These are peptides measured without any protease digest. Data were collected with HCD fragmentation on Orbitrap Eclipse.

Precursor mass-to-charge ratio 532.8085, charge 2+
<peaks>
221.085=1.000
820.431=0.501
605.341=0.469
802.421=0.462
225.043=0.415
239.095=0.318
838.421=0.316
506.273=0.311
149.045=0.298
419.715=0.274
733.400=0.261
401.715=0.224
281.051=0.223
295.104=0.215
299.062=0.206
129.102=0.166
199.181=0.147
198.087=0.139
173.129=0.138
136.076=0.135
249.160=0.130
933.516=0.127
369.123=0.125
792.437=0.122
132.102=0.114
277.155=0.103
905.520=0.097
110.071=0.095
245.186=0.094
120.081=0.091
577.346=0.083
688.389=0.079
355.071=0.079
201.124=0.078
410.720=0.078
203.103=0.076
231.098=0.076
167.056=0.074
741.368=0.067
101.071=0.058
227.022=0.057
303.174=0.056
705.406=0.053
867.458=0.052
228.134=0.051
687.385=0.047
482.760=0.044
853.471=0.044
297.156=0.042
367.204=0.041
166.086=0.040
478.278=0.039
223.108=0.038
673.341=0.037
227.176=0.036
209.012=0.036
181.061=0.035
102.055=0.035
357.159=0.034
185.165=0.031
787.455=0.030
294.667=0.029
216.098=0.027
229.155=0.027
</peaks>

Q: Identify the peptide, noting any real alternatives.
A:
#1 RYSVVQSLL | 99%

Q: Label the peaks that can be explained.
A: imm(Q) 101.071; y1 132.102; imm(Y) 136.076; y2-H2O 227.176; y2 245.186; b5++ 303.174; b6++ 367.204; b7-H2O++ 401.715; b7++ 410.720; a4 478.278; b4 506.273; a5 577.346; b5 605.341; a6 705.406; b6 733.400; a7 792.437; b7-H2O 802.421; b7 820.431; a8 905.520; b8 933.516

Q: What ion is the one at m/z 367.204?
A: At m/z 367.204 the ion is b6++, which denotes the first 6 residues (RYSVVQ), charge 2+.

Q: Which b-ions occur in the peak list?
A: b4, b5, b6, b7 and b8.

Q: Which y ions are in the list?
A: y1 and y2.

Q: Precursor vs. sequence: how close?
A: Referenced to the computed m/z of 532.8086, the error is -0.1 ppm.